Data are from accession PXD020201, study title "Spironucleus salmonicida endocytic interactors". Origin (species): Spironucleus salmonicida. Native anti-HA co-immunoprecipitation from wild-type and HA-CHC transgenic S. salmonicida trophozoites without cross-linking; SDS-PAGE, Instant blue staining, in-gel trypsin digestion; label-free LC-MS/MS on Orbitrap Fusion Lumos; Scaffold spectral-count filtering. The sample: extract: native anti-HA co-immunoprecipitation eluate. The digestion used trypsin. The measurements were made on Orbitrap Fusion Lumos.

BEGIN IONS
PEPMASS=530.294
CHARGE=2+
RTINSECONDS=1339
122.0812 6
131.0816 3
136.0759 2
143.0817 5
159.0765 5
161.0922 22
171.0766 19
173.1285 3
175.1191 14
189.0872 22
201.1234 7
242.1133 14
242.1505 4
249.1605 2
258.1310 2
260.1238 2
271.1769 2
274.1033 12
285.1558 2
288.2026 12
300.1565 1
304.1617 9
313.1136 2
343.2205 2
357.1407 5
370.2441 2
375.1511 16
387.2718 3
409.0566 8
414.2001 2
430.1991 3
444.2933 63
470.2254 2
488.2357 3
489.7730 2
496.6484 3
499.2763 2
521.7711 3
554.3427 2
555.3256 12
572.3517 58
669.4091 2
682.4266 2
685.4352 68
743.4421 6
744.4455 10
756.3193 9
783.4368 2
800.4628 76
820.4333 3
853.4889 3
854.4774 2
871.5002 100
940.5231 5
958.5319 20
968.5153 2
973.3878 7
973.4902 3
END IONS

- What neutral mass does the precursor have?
  (m/z − 1.00728) × 2 = 1058.573 Da.

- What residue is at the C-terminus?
  It is arginine (R).

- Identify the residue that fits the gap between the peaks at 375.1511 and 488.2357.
  The gap equals 113.0846 and corresponds to leucine or isoleucine (L/I), which has a residue mass of 113.0841.

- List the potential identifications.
  TSADLQGVIR (prob. 0.99)

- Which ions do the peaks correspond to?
  y(1)	175.1191
y(2)	288.2026
y(3)	387.2718
y(4)	444.2933
y(5)	572.3517
y(6)	685.4352
y(6) 2+	343.2205
y(7)	800.4628
y(8)	871.5002
y(9)	958.5319
b(2)	189.0872
b(3)	260.1238
b(4)	375.1511
b(5)	488.2357
y(2)-NH3	271.1769
y(3)-NH3	370.2441
y(5)-NH3	555.3256
y(7)-NH3	783.4368
y(8)-H2O	853.4889
y(8)-NH3	854.4774
y(9)-H2O	940.5231
b(2)-H2O	171.0766
b(3)-H2O	242.1133
b(4)-H2O	357.1407
b(5)-H2O	470.2254
a(2)	161.0922
int SA-CO	131.0816
int SA	159.0765
int LQ	242.1505
int SAD	274.1033
int QGV	285.1558
int ADL	300.1565
int DLQG	414.2001

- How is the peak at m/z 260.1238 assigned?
  m/z 260.1238 is identified as b(3), representing the first 3 residues (TSA), charge 1+.

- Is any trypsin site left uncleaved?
  Missed cleavages: none.

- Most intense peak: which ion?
  The peak at m/z 871.5002 is y(8): the last 8 residues (ADLQGVIR), charge 1+.